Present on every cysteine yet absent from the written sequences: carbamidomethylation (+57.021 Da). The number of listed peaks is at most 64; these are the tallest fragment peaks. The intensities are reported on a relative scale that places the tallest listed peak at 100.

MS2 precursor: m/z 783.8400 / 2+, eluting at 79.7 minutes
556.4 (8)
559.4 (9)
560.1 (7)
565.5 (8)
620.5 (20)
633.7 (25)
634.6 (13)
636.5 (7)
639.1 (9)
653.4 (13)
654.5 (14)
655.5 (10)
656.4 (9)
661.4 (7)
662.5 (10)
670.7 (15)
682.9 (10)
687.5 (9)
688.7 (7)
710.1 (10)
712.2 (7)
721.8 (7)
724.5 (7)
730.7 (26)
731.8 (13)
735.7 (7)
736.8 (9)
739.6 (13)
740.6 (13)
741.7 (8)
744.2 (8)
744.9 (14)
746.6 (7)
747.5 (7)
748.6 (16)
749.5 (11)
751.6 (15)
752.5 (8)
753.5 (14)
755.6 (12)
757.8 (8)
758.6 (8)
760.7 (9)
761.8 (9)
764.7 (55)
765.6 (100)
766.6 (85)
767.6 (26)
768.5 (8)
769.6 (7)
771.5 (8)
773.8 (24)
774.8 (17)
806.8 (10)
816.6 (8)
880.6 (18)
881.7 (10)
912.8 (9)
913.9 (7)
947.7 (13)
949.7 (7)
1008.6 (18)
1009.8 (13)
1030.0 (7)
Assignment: SDNELQEMSNQGSK [possible, 55%]
Observed mass: 1565.665 Da
Peak assignments: b5 = 559.4 | y6 = 620.5 | b6 = 687.5 | y7 = 751.6 | y7 isotope = 752.5 | y8 = 880.6 | y8 isotope = 881.7 | y9 = 1008.6 | y9 isotope = 1009.8

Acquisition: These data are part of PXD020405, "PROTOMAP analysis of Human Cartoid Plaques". The sample comes from Homo sapiens. Conditions of this sample: material: carotid atherosclerotic plaque tissue; clinical group: carotid atherosclerosis; method: SDS-PAGE in-gel tryptic digest, label-free LC-MS/MS; fraction: gel band 15. The proteins had been digested by trypsin. Spectra were acquired by CID fragmentation. Low-resolution MS/MS; allow 0.5 m/z on fragment masses.